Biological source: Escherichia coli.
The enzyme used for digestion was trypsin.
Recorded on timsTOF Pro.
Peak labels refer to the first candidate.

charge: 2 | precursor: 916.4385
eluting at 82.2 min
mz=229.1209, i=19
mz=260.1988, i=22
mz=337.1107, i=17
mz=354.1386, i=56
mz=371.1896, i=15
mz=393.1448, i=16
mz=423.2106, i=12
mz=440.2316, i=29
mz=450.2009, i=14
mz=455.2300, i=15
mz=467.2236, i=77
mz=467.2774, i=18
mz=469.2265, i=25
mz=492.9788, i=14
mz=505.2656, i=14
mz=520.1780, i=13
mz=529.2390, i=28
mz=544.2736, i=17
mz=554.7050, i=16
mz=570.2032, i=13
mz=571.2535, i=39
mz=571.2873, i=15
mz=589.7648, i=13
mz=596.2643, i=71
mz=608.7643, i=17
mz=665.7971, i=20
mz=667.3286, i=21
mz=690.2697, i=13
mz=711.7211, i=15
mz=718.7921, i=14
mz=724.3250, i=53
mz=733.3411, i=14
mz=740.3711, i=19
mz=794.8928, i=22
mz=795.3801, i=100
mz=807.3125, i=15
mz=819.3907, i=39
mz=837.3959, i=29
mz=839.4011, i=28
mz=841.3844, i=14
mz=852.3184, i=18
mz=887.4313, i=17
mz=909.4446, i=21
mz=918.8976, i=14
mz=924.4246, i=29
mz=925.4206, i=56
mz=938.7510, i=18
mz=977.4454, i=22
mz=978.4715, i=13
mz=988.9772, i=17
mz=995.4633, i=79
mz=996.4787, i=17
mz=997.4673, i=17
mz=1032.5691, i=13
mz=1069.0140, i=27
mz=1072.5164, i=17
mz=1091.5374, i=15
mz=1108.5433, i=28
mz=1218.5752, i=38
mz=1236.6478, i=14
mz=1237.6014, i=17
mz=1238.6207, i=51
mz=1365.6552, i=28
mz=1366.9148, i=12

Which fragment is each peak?
260.1988 y2 | 667.3286 y5 | 795.3801 y6 | 924.4246 y7 | 995.4633 y8 | 1108.5433 y9 | 1365.6552 y11 | 354.1386 b3 | 467.2236 b4 | 596.2643 b5 | 724.3250 b6 | 837.3959 b7 | 977.4454 y8-H2O | 1091.5374 y9-NH3 | 1218.5752 y10-H2O | 794.8928 y13-H2O²⁺ | 337.1107 b3-NH3 | 450.2009 b4-NH3 | 819.3907 b7-H2O | 371.1896 QLE internal

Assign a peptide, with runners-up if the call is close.
#1 (pyro)-QNQLEQLAEQYDELK	0.99